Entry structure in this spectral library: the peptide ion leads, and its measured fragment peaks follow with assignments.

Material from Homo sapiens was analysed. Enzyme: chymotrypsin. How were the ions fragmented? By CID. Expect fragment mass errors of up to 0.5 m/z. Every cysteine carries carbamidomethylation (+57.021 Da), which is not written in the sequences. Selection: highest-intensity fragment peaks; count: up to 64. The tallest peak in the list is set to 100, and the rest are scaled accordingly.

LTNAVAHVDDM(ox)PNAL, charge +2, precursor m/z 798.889
397.2[5][y4-17]  414.3[19][y4]  415.2[2][y4 13C]  513.2[3]  541.4[4]
561.3[5][y5]  626.5[2]  640.9[3]  641.9[4]  660.3[2]
663.3[2]  666.5[2]  667.4[3]  668.4[2]  674.7[2]
675.6[5]  676.3[3][y6]  676.9[5]  682.8[2]  683.8[5]
689.0[6]  689.8[2]  691.9[2][y13(2+)]  693.0[3]  694.0[3]
698.0[17][b13(2+)]  701.6[5]  707.3[5]  711.0[2]  715.6[6]
716.6[4]  719.4[8]  724.6[30][b14-18(2+)]  725.4[6]  733.4[100][b14(2+) or y14-18(2+)]
734.6[5]  735.4[2]  736.2[2]  741.1[2]  754.7[2]
758.1[3]  762.5[2]  763.4[2]  766.1[12]  767.1[11]
768.1[3]  771.5[4]  772.6[2]  776.0[4]  780.7[6]
781.4[14]  789.8[15][p-18(2+)]  790.5[9]  806.4[2][b8]  890.4[3][y8]
921.5[5][b9]  1027.5[4][y9]  1036.5[9][b10]  1037.5[2][b10 13C]  1098.5[6][y10]
1165.6[3][b11-18]  1183.5[59][b11]  1184.5[14][b11 13C]  1197.5[2][y11]
P(correct): 0.99

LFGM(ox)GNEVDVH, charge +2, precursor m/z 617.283
370.2[12][y3]  373.1[12]  383.2[12]  403.2[15]  417.3[12]
431.2[23]  434.3[23]  443.3[12]  446.2[17]  449.2[13]
452.3[43]  469.2[13][y4]  472.2[18]  486.2[33]  487.3[20]
518.0[20]  541.5[13]  542.3[100]  545.7[16]  549.3[20]
550.7[34]  551.9[14]  553.0[13]  556.0[24]  560.8[27]
561.9[23]  573.4[11]  576.8[14]  581.2[18]  585.4[27]
590.7[13]  593.3[15]  595.2[26]  595.9[23]  596.9[13]
599.3[92]  600.2[25]  601.5[17]  602.8[16]  605.3[46]
606.3[12]  608.5[86][p-18(2+)]  609.6[12]  610.9[17]  700.6[12]
746.4[16]  752.0[11]  761.4[31]  762.3[23]  765.1[11]
769.3[24][y7]  783.3[12]  784.0[15]  792.7[16]  818.7[16]
829.5[13]  830.5[25]  831.5[12]  834.5[12]  842.3[46]
971.5[11]  973.4[54][y9]  974.5[12][y9 13C]  979.4[15][b9]
P(correct): 0.99